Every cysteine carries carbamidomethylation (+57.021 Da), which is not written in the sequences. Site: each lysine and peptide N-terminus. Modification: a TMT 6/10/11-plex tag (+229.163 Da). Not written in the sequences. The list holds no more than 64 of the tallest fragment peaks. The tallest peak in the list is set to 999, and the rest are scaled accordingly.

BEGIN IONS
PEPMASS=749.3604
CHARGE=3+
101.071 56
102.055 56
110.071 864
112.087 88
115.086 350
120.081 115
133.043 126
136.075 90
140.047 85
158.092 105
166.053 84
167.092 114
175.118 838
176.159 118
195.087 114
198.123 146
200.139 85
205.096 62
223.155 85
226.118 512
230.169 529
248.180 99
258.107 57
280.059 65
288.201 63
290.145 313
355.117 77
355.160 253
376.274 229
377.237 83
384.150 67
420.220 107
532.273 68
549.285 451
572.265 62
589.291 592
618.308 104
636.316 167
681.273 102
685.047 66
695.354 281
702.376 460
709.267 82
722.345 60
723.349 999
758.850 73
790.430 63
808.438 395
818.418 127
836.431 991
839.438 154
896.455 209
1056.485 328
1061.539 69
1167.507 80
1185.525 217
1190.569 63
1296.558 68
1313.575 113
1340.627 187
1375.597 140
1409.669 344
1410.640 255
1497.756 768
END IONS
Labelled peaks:
- Q immonium, 101.07
- E immonium, 102.06
- H immonium, 110.07
- R-NH3 immonium, 112.09
- F immonium, 120.08
- C(cam) immonium, 133.04
- y1-NH3, 158.09
- internal GH-CO, 167.09
- y1, 175.12
- internal GH, 195.09
- internal PQ-CO, 198.12
- internal PQ, 226.12
- whole tag, 230.17
- internal QE, 258.11
- y2, 290.15
- internal CGH, 355.12
- internal PQE, 355.16
- b1, 377.24
- y7^2+, 420.22
- y4, 532.27
- b3, 549.29
- y5-NH3, 572.27
- y5, 589.29
- b4-H2O, 618.31
- b4, 636.32
- a5, 695.35
- y6, 702.38
- internal PQECGH, 709.27
- b5, 723.35
- a6, 808.44
- b6-H2O, 818.42
- b6, 836.43
- y7, 839.44
- y8, 896.46
- y9, 1056.49
- b8, 1061.54
- y10-H2O, 1167.51
- y10, 1185.53
- y11-NH3, 1296.56
- y11, 1313.58
- y12, 1410.64
Top candidate: FGDSSLPQECGHIGLEDR (very strong, 99%)
Calculated mass: 2245.0636 Da
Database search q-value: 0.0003
Protein match: Uncharacterized protein (NEMVEDRAFT_v1g247834, A7SWN9)
Species: Nematostella vectensis
Residues whose order the peaks leave open: G2-D3, L15-E16

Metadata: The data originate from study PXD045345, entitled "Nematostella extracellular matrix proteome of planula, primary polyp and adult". Taxon: Nematostella vectensis. Enzyme: trypsin. Instrument of acquisition: Q Exactive.